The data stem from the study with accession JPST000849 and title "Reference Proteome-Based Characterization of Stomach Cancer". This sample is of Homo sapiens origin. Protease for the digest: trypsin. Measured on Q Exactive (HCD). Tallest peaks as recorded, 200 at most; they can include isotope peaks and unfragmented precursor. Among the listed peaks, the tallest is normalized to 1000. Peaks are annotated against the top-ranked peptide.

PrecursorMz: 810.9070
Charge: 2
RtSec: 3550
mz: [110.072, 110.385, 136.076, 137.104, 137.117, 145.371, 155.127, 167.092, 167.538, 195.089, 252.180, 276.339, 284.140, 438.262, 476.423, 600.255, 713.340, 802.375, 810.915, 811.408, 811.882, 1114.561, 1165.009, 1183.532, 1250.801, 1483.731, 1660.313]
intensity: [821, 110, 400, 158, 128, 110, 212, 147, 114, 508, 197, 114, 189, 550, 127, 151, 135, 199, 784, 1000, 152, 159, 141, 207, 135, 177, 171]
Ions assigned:
m/z 155.127: y1
m/z 438.262: y3
m/z 195.089: b2
m/z 600.255: b5
m/z 713.340: b6
m/z 137.117: y1-H2O
m/z 167.092: a2
m/z 284.140: PW internal
m/z 110.072: imm(H)
m/z 136.076: imm(Y)
Sequences that fit:
  HGNQYIQVNEPWK[Label:13C(6)15N(2)] [very high]
Mods: a heavy SILAC label on K13; Formula: C67[13C]6H105N19[15N]2O21; Cleavages seen: 5 of 12; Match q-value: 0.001; Source protein: Methionine--tRNA ligase, cytoplasmic (MARS1, P56192); Organism: Homo sapiens; Residues the ladder does not order: H1-G2, N3-Y5, Q7-E10, P11-W12